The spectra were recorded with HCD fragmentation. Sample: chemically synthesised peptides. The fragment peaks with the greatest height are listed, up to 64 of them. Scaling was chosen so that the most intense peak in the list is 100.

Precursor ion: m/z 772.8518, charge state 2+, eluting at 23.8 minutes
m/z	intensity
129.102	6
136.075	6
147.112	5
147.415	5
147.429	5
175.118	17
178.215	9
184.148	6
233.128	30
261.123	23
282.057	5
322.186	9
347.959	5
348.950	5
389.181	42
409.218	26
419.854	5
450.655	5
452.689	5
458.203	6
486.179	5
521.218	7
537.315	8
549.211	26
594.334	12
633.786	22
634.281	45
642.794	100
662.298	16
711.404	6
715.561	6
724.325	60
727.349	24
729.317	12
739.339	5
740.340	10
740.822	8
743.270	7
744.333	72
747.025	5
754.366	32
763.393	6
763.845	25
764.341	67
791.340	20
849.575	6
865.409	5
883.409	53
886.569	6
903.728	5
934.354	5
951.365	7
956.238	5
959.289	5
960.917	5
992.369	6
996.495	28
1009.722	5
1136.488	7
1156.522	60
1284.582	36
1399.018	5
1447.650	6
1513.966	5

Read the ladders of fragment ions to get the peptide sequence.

The 2+ precursor ion, m/z 772.8518, has neutral mass 1543.689 Da.

In the y series, reading runs from the C-terminus and begins at water plus a proton (19.018):
y1 175.118: +156.100 = R
y2 322.186: +147.068 = F
y3 409.218: +87.032 = S
y4 537.315: +128.097 = K
y5 594.334: +57.019 = G
y6 754.366: +160.032 = C(+57.02)
y7 883.409: +129.043 = E
y8 996.495: +113.086 = L/I
y9 1156.522: +160.027 = C(+57.02)
y10 1284.582: +128.060 = Q
y11 1447.650: +163.068 = Y
Remainder from the last y ion to MH+: 97.05 = P

We read the b series from the N-terminus, starting from a proton (1.007):
b2 261.123: +260.116 = a gap consistent with L/I + M(+15.99), or P + Y
b3 389.181: +128.058 = Q
b4 549.211: +160.030 = C(+57.02)
b5 662.298: +113.087 = L/I
b6 791.340: +129.042 = E
b7 951.365: +160.025 = C(+57.02)
b9 1136.488: +185.123 = a gap consistent with G + K
Going from the last b ion to the whole peptide (MH+ minus water): 390.20 = a gap, left open

Match = PYQC(cam)IEC(cam)GKSFR, mass (calc.) = 1543.691 Da. The mass differences alone cannot distinguish L from I.

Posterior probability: 0.99
Fragment annotation:
136.075 → Imm-Y
175.118 → y1
233.128 → a2
261.123 → b2
322.186 → y2
389.181 → b3
409.218 → y3
521.218 → a4
537.315 → y4
549.211 → b4
594.334 → y5
633.786 → y10-H2O++
634.281 → y10-NH3++
642.794 → y10++
662.298 → b5
724.325 → y11++
754.366 → y6
763.845 → precursor-H2O++
764.341 → precursor-NH3++
791.340 → b6
883.409 → y7
934.354 → b7-NH3
951.365 → b7
996.495 → y8
1136.488 → b9
1156.522 → y9
1284.582 → y10
1447.650 → y11